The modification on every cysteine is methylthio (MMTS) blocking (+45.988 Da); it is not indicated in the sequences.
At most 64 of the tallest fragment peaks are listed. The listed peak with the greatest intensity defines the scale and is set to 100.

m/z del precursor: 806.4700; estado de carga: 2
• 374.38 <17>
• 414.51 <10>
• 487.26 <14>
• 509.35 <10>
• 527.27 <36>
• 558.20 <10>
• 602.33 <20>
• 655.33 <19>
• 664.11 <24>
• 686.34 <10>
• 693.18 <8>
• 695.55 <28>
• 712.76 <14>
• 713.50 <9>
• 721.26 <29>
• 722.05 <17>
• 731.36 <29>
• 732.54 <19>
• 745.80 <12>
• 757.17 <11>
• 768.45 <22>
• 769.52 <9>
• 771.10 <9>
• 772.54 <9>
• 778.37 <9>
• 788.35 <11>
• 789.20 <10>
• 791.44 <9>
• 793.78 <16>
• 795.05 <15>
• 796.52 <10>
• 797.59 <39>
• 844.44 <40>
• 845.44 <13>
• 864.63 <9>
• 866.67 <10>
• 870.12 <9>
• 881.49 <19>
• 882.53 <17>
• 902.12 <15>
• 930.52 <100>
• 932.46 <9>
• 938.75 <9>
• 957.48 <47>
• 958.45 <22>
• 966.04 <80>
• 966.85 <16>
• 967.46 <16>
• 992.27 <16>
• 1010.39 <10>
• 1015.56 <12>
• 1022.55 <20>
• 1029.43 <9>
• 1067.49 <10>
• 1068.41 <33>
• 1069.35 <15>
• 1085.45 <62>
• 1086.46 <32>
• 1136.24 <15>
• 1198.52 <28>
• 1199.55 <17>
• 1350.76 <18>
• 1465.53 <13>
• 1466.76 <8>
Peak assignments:
y5	602.33
y6 +E	731.36
y7 +I	844.44
y8 +L	957.48
y9 +Q	1085.45
y10 +I	1198.52
y11++ +K	664.11
y13++ +AD	757.17
b5	527.27
b6 +Q	655.33
b7 +L	768.45
b8 +I	881.49
b12	1350.76
b5-H2O	509.35
prec-H2O++	797.59
b7 iso1	769.52
y7 iso1	845.44
y8 iso1	958.45
y9 iso1	1086.46
y10 iso1	1199.55
Shortlist:
1. VADKIQLIENLLDK (prob. 99%)
Modified residues: none; Calculated monoisotopic mass: 1610.9243 Da; Intensity explained: 41%; Backbone bonds with an ion: 9 of 13; Protein: Phosphoglycerate kinase (BEMITA_LOCUS3246, A0A7S5HFZ0); Location: 215-228; Precursor neutral mass: 1610.925 Da; Order not fixed by the main ion series: A2-D3, N10-L12, D13-K14

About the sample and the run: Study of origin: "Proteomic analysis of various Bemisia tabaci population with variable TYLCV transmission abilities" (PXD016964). The sample was sourced from Bemisia tabaci. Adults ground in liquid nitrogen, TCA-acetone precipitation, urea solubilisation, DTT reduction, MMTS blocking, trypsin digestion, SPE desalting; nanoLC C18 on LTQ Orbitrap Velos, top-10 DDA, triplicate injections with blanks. Sample details: material: whole adult insects; medium: cotton seedlings. Proteolysis: trypsin. Instrument used: LTQ Orbitrap Velos. Fragments were measured at unit resolution, so match them within 0.5 m/z.